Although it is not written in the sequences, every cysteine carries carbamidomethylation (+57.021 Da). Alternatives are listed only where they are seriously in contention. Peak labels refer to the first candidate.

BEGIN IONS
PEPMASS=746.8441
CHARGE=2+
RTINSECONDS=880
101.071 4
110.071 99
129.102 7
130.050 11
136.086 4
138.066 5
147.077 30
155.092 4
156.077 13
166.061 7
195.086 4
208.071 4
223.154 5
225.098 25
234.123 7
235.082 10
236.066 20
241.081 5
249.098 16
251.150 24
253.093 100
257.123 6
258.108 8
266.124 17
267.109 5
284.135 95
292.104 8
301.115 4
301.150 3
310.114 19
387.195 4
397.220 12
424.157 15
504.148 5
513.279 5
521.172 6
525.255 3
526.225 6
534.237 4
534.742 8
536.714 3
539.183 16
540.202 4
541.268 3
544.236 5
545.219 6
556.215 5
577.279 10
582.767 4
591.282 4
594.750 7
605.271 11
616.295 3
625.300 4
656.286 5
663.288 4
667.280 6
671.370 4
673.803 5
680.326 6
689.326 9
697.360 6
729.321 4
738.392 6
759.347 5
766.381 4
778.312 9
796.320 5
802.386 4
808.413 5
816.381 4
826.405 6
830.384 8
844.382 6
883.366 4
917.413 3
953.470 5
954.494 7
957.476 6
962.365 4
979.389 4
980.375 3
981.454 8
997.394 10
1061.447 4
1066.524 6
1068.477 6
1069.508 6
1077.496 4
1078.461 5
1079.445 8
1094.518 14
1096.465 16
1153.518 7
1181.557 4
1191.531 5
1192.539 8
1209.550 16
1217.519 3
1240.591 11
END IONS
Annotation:
y1 +Q: 147.08
y2 +H: 284.14
y3 +L: 397.22
y6 +SNV: 697.36
y7 +E: 826.41
y8 +K: 954.49
y11 +GND: 1240.59
y12²⁺ +H: 689.33
b2 +DH: 253.09
b3 +G: 310.11
b4 +N: 424.16
b5 +D: 539.18
b6 +K: 667.28
b7 +E: 796.32
b9 +SN: 997.39
b10 +V: 1096.47
b11 +L: 1209.55
b11²⁺: 605.27
b12²⁺ +H: 673.80
y1-NH3: 130.05
y2-H2O: 266.12
y2-NH3: 267.11
b2-H2O: 235.08
b3-H2O: 292.10
b5-H2O: 521.17
b7-H2O: 778.31
b9-H2O: 979.39
b9-NH3: 980.38
b10-H2O: 1078.46
b10-NH3: 1079.45
b11-H2O: 1191.53
a2: 225.10
a11: 1181.56
internal HG: 195.09
internal LH-CO: 223.15
internal LH: 251.15
internal SNV: 301.15
immonium Q: 101.07
immonium H: 110.07
Candidate peptides: {"DHGNDKESNVLHQ": "99%"}
Chemical formula: C60H93N21O24 | Monoisotopic mass: 1491.6702 Da | Error: +2.3 ppm | Share of listed intensity explained: 65% | Bonds covered: 11 of 12

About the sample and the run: The sample: run type: standard. Fragmented using HCD. These are synthetic peptides, not a digest.